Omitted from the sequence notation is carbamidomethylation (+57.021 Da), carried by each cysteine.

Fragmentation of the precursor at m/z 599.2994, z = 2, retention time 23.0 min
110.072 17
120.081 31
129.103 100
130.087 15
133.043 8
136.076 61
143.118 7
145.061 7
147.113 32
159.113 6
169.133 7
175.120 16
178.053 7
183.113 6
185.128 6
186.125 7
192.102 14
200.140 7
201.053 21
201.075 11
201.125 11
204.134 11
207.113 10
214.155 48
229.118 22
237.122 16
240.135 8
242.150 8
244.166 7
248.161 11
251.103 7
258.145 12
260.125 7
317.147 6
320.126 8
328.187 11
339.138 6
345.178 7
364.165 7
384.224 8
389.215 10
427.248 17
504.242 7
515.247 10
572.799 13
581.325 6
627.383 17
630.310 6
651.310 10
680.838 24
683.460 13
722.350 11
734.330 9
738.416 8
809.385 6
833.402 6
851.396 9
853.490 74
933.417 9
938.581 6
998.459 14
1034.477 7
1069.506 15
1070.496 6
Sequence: KAFEAFDNQK (99%)
Calculated monoisotopic mass: 1196.5826 Da
Mass error: +1.4 ppm
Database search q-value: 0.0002
From protein: EF-hand domain-containing protein (GEV33_011370, A0A8J6L9X2)
Protein's organism: Tenebrio molitor
Observed mass: 1196.584 Da
Residues whose order the peaks leave open: N8-Q9
Fragment ions: [(129.103, "y1-18"), (147.113, "y1"), (120.081, "imm. F"), (130.087, "y1-17"), (1069.506, "y9"), (998.459, "y8"), (258.145, "y2-17"), (722.350, "y6"), (651.310, "y5"), (389.215, "y3"), (851.396, "y7"), (504.242, "y4"), (200.140, "b2"), (183.113, "b2-17"), (809.385, "b7")]

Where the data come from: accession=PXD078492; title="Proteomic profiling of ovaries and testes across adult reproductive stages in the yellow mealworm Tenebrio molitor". In terms of species, the sample is from Tenebrio molitor. The proteins were cleaved with trypsin. How were the spectra acquired? On Q Exactive HF, using HCD.